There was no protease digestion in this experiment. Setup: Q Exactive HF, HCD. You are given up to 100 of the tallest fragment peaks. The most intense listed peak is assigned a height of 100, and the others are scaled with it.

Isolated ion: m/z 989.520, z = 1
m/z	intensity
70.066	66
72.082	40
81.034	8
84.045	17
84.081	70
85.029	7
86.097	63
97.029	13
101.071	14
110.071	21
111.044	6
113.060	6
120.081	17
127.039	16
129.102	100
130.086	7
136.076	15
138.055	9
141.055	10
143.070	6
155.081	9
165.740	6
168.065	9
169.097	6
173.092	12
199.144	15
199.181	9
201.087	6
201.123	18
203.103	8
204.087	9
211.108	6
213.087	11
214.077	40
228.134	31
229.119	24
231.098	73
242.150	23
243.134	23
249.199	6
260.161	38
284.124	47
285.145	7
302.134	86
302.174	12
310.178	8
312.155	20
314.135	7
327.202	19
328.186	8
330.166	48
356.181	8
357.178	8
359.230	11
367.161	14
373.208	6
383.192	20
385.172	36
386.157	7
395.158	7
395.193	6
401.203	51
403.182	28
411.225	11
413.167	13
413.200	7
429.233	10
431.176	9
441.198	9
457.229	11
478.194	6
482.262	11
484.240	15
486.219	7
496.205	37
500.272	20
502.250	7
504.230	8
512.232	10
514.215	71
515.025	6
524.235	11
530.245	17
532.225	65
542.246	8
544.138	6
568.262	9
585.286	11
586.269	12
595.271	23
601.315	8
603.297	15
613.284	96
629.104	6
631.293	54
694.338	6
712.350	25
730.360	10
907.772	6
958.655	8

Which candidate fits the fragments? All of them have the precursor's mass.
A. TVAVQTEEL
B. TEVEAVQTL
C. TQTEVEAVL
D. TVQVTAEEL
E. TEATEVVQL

The answer is E.

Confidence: confident, 99%
Annotation: immonium V 72.082, immonium E-H2O 84.045, immonium L/I 86.097, immonium Q 101.071, a2 203.103, b2 231.098, y2-H2O 242.150, y2 260.161, b3 302.134, int EVV-H2O 310.178, int TEV-H2O 312.155, int VVQ 327.202, int EVV 328.186, int TEV 330.166, y3 359.230, b4-H2O 385.172, int ATEV 401.203, b4 403.182, int TEVV 429.233, int EATE 431.176, a5 504.230, b5-H2O 514.215, b5 532.225, a6 603.297, b6-H2O 613.284, b6 631.293, b7-H2O 712.350, b7 730.360